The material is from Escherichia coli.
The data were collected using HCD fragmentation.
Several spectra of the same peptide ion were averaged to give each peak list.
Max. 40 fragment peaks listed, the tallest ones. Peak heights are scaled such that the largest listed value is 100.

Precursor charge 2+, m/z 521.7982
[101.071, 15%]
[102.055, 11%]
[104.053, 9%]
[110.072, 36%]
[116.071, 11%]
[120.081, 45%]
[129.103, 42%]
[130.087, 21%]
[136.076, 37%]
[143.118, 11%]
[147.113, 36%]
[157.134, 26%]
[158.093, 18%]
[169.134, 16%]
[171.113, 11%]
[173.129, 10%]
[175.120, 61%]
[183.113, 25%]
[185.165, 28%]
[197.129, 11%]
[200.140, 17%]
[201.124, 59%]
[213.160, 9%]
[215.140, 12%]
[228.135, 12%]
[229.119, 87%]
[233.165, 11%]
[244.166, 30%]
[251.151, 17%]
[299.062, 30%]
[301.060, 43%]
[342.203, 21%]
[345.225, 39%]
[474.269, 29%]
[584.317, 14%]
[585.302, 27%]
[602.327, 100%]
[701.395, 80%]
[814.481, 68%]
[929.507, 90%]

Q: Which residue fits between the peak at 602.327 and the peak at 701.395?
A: That is a gap of 99.068, so it matches valine (V) (residue mass 99.068).

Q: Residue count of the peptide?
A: 9 residues.

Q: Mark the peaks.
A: y_1 +R = 175.120; y_3 +GL = 345.225; y_4 +E = 474.269; y_5 +Q = 602.327; y_6 +V = 701.395; y_7 +L = 814.481; y_8 +D = 929.507; b_2 +ID = 229.119; b_3 +L = 342.203; y_1-NH3 = 158.093; y_5-H2O = 584.317; y_5-NH3 = 585.302; a_2 = 201.124; internal GL-CO = 143.118; internal GL = 171.113; internal LV-CO = 185.165; internal VQ-CO = 200.140; internal LV = 213.160; internal VQ = 228.135; Q immonium = 101.071; E immonium = 102.055

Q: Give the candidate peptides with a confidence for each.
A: IDLVQEGLR
Certainty: 0.99

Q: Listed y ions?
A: y1, y3, y4, y5, y6, y7 and y8.

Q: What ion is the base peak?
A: That's y_5 at m/z 602.327, in other words the last 5 residues (QEGLR), charge 1+.

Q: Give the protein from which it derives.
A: Motility protein B (motB, P0AF06), residues 141 to 149.

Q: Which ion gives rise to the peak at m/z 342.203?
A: Ion b_3 is the peak at m/z 342.203: the first 3 residues (IDL), charge 1+.